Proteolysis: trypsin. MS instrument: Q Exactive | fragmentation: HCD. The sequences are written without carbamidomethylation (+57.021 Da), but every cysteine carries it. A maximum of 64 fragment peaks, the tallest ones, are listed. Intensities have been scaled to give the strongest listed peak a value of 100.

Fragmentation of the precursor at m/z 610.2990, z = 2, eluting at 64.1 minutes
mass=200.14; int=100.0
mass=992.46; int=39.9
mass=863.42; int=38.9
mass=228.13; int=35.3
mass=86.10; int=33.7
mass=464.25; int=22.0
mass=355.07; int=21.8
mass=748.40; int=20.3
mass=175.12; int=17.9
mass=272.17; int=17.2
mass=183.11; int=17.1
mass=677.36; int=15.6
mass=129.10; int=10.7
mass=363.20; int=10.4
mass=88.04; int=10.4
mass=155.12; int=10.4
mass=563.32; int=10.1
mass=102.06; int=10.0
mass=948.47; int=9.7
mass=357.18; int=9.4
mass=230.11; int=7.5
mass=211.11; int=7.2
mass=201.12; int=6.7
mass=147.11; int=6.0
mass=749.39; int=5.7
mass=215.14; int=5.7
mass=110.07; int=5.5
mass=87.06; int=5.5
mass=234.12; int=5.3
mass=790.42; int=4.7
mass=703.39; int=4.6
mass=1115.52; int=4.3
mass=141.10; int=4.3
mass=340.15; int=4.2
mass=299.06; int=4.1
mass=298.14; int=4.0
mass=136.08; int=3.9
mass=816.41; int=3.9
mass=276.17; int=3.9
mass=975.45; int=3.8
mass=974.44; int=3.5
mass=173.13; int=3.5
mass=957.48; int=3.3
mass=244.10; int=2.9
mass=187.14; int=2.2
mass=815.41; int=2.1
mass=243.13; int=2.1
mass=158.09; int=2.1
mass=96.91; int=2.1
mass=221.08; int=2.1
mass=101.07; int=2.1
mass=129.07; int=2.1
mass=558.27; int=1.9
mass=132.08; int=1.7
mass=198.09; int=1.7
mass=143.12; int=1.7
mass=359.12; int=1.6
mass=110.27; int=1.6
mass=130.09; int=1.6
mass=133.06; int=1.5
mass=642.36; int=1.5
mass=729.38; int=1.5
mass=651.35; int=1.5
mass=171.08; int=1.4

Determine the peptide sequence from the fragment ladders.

The 2+ precursor at m/z 610.2990 corresponds to a neutral mass of 1218.583 Da.

From a start of water plus a proton (19.018), the y ions read from the C-terminal end:
y1 175.12: +156.10 = R
y2 276.17: +101.05 = T
y3 363.20: +87.03 = S
y4 464.25: +101.05 = T
y5 563.32: +99.07 = V
y6 677.36: +114.04 = N
y7 748.40: +71.04 = A
y8 863.42: +115.02 = D
y9 992.46: +129.04 = E
MH+ exceeds the last y ion by 227.13, corresponding to a gap that fits A + R, or L/I + N, or Q + V (order open)

Series: b; read from: N-terminus; start: a proton (1.007):
b2 228.13: +227.12 = a gap that fits A + R, or L/I + N, or Q + V (order open)
b3 357.18: +129.05 = E

The steps fix <227.12>EDANVTSTR, where a mass stands for residues that they leave open.

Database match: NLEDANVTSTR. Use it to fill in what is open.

- NL: calculated 227.127, observed 227.12
Whole peptide: calculated 1218.584 Da, measured 1218.583.

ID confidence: 0.99
Peak labels: {"175.12": "y1", "276.17": "y2", "363.20": "y3", "464.25": "y4", "563.32": "y5", "677.36": "y6", "748.40": "y7", "863.42": "y8", "992.46": "y9", "228.13": "b2", "357.18": "b3", "158.09": "y1-NH3", "974.44": "y9-H2O", "975.45": "y9-NH3", "211.11": "b2-NH3", "340.15": "b3-NH3", "87.06": "a1", "200.14": "a2", "173.13": "VT-CO internal", "183.11": "VT-H2O internal", "201.12": "VT internal", "215.14": "LE-CO internal", "243.13": "LE internal", "86.10": "L/I immonium", "88.04": "D immonium", "102.06": "E immonium"}